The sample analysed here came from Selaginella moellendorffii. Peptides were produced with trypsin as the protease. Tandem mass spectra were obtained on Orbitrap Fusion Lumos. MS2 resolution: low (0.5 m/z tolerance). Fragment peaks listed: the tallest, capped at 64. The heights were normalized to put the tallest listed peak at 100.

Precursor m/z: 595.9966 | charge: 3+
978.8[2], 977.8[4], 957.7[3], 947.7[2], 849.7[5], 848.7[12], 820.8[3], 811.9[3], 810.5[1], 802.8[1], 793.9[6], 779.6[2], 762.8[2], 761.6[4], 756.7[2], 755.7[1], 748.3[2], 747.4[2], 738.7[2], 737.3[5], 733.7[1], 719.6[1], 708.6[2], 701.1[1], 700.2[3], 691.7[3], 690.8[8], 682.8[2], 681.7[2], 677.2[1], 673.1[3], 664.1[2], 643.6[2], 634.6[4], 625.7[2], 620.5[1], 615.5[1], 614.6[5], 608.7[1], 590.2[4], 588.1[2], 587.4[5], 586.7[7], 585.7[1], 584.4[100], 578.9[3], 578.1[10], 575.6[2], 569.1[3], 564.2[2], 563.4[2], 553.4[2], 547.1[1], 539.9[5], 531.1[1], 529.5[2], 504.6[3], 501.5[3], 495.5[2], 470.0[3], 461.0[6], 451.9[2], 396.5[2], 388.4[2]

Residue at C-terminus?
Residue: lysine (K).

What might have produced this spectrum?
EAIKEHTESFLLLQK
Match confidence: near certain
Lower-ranked matches: none in contention

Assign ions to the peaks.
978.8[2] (y8 iso1), 977.8[4] (y8), 957.7[3] (n/a), 947.7[2] (n/a), 849.7[5] (y7 iso1), 848.7[12] (y7), 820.8[3] (n/a), 811.9[3] (n/a), 810.5[1] (n/a), 802.8[1] (n/a), 793.9[6] (n/a), 779.6[2] (n/a), 762.8[2] (y6 iso1), 761.6[4] (y6), 756.7[2] (b13++), 755.7[1] (n/a), 748.3[2] (n/a), 747.4[2] (n/a), 738.7[2] (n/a), 737.3[5] (n/a), 733.7[1] (n/a), 719.6[1] (n/a), 708.6[2] (b6), 701.1[1] (n/a), 700.2[3] (b12++), 691.7[3] (n/a), 690.8[8] (n/a), 682.8[2] (n/a), 681.7[2] (n/a), 677.2[1] (n/a), 673.1[3] (y11++), 664.1[2] (n/a), 643.6[2] (n/a), 634.6[4] (n/a), 625.7[2] (n/a), 620.5[1] (n/a), 615.5[1] (y5 iso1), 614.6[5] (y5), 608.7[1] (n/a), 590.2[4] (n/a), 588.1[2] (n/a), 587.4[5] (n/a), 586.7[7] (n/a), 585.7[1] (n/a), 584.4[100] (n/a), 578.9[3] (n/a), 578.1[10] (b10-H2O++), 575.6[2] (n/a), 569.1[3] (n/a), 564.2[2] (n/a), 563.4[2] (n/a), 553.4[2] (n/a), 547.1[1] (n/a), 539.9[5] (n/a), 531.1[1] (n/a), 529.5[2] (n/a), 504.6[3] (n/a), 501.5[3] (y4), 495.5[2] (n/a), 470.0[3] (b8++), 461.0[6] (n/a), 451.9[2] (n/a), 396.5[2] (n/a), 388.4[2] (n/a)